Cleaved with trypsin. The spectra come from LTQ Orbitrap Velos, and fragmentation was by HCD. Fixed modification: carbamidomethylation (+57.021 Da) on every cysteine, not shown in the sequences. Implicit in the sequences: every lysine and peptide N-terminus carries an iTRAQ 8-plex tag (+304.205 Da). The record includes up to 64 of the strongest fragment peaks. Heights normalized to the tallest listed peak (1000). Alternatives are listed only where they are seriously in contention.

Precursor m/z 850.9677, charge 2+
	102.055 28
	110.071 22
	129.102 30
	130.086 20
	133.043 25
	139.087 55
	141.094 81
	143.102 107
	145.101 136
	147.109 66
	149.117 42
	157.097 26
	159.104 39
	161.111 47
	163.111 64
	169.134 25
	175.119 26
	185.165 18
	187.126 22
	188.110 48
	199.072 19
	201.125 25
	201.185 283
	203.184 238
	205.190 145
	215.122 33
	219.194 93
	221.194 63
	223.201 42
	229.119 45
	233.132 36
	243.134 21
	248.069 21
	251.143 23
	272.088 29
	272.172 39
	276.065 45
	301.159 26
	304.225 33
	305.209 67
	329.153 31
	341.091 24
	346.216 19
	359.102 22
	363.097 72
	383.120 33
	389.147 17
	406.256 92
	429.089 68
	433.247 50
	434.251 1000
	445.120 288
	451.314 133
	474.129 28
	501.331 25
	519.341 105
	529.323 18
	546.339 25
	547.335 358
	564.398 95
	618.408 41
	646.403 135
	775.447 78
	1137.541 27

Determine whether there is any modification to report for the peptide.
No, none.

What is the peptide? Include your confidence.
1. EIVESCDLK (99%)

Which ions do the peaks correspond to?
y1: 451.314
y2: 564.398
b1: 434.251
b2: 547.335
b3: 646.403
b4: 775.447
b7: 1137.541
b2-18: 529.323
a1: 406.256
a2: 519.341
a3: 618.408
internal VE-28: 201.125
internal VE: 229.119
internal SC: 248.069
internal CD: 276.065
internal SCD: 363.097
internal CDL: 389.147
imm E: 102.055
imm C(cam): 133.043
intact tag: 305.209